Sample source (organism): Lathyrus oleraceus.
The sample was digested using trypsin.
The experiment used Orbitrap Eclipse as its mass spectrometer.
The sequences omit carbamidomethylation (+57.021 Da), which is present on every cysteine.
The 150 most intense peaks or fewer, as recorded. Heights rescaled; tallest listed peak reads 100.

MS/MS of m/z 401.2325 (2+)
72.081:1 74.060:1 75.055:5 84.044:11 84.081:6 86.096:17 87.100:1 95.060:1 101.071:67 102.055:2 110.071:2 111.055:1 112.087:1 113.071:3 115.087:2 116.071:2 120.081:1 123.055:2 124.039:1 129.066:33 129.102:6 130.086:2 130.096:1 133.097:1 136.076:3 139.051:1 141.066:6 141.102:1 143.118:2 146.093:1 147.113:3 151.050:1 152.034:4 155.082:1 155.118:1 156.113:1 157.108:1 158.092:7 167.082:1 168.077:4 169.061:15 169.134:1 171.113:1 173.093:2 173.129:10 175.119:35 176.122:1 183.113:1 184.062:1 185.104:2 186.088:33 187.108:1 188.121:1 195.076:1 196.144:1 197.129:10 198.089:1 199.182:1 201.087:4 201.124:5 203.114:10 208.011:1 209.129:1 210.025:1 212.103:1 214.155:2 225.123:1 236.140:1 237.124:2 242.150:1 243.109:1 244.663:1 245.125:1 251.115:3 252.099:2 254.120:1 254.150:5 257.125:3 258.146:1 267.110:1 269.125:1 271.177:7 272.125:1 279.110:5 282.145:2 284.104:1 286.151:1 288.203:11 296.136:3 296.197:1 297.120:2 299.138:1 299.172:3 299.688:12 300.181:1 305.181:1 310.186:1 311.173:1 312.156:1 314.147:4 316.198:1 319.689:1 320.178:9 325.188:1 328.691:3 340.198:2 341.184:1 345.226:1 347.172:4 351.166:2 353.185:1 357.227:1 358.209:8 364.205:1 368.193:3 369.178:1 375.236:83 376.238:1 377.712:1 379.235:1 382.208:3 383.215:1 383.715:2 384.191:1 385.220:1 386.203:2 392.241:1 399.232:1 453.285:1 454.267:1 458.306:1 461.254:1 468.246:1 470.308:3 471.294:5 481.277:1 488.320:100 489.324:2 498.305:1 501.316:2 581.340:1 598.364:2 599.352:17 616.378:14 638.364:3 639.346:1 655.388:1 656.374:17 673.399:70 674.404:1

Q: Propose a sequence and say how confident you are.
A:
- GAGQISIR - almost certain

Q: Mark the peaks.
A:
175.119: y1
288.203: y2
375.236: y3
488.320: y4
244.663: y4(2+)
616.378: y5
673.399: y6
129.066: b2
186.088: b3
314.147: b4
157.108: y1-18
271.177: y2-17
357.227: y3-18
358.209: y3-17
470.308: y4-18
471.294: y4-17
598.364: y5-18
599.352: y5-17
299.688: y5-18(2+)
300.181: y5-17(2+)
655.388: y6-18
656.374: y6-17
328.691: y6-17(2+)
364.205: y7-17(2+)
111.055: b2-18
168.077: b3-18
296.136: b4-18
297.120: b4-17
101.071: a2
158.092: a3
286.151: a4
173.129: internal IS-28
183.113: internal IS-18
201.124: internal IS
214.155: internal QI-28
242.150: internal QI
257.125: internal AGQ
299.172: internal GQI
386.203: internal GQIS
84.044: Imm-Q-17
86.096: Imm-L/I
112.087: Imm-R-17
87.100: Imm-L/I M+1
176.122: y1 M+1
376.238: y3 M+1
489.324: y4 M+1
674.404: y6 M+1

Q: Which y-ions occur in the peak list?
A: y1, y2, y3, y4, y5 and y6.

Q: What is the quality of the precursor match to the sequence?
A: A theoretical m/z of 401.2325 puts the error at 0.0 ppm.

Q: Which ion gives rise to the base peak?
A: m/z 488.320: y4, the last 4 residues (ISIR), charge 1+.